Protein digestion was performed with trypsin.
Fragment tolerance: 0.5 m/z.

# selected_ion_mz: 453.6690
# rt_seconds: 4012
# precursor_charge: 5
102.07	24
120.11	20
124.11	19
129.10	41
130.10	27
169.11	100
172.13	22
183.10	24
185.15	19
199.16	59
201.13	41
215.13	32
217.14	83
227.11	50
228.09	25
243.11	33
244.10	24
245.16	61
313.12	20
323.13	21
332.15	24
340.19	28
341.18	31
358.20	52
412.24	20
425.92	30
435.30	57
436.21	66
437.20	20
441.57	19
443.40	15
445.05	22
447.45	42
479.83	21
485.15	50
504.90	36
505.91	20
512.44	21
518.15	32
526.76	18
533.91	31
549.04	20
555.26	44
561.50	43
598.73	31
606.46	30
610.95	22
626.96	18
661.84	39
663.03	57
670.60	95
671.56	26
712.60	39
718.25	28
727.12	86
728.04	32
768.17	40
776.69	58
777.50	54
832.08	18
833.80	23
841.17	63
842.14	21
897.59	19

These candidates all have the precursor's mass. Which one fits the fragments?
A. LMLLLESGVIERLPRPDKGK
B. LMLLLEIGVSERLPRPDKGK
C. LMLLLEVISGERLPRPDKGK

Candidate C. Matched ions (b and y): 12 for A, 12 for B and 15 for C.

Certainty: 99%
Assignments: y1-18 (129.10) | a2 (217.14) | b2 (245.16) | y3 (332.15) | b3-18 (340.19) | b3 (358.20) | y4 or y12^3+ (447.45) | y13^3+ (485.15) | y14^3+ (518.15) | y10^2+ or y16^3+ (598.73) | y11^2+ (626.96) | y12^2+ (670.60) | y13^2+ (727.12) | y14^2+ (776.69) | y15^2+ (841.17) | y16^2+ or a8 (897.59)